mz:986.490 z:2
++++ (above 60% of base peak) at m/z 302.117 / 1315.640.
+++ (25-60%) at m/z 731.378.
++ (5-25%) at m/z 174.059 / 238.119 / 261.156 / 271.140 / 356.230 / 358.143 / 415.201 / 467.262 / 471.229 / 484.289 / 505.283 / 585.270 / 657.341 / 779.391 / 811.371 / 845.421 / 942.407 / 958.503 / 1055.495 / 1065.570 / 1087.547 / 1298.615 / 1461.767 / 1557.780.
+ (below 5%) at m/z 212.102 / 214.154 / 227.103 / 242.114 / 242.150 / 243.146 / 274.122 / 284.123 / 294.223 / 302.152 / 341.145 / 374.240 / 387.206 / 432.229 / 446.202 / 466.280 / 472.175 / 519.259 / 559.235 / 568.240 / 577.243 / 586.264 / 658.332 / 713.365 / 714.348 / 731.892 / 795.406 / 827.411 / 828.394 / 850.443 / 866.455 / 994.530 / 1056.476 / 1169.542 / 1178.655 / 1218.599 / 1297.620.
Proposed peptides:
- [Acetyl]-MQLK[GG]PMEINPEMLNK - 0.99
Mods: acetylation on the N-terminus and a diglycine remnant of ubiquitin on K4; Molecular formula: C84H142N22O26S3; Explained intensity: 77%; Backbone bonds with an ion: 12 of 14; Protein: Ubiquitin carboxyl-terminal hydrolase isozyme L1 (UCHL1, P09936); Organism: Homo sapiens; Measured neutral mass: 1970.965 Da; Order taken from the database: P10-E11, N14-K15
Marked peaks:
y2+: 261.156
y3+: 374.240
y4+: 505.283
y6+: 731.378
y7+: 845.421
y8+: 958.503
y9+: 1087.547
y10+: 1218.599
y11+: 1315.640
y12+: 1557.780
y12++: 779.391
b1+: 174.059
b2+: 302.117
b3+: 415.201
b4+: 657.341
y2-H2O+: 243.146
y3-H2O+: 356.230
y6-H2O+: 713.365
y6-NH3+: 714.348
y7-H2O+: 827.411
y7-NH3+: 828.394
y11-H2O+: 1297.620
y11-NH3+: 1298.615
a2+: 274.122
a3+: 387.206
internal NP: 212.102
internal QL-CO: 214.154
internal PE: 227.103
internal QL: 242.150
internal NPE: 341.145
internal PME: 358.143
internal PMEI: 471.229
internal QLK[GG]: 484.289
internal PMEIN: 585.270

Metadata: Sample species: Homo sapiens. Digestion was done with trypsin. The measurements used Q Exactive Plus as the mass spectrometer and HCD for fragmentation.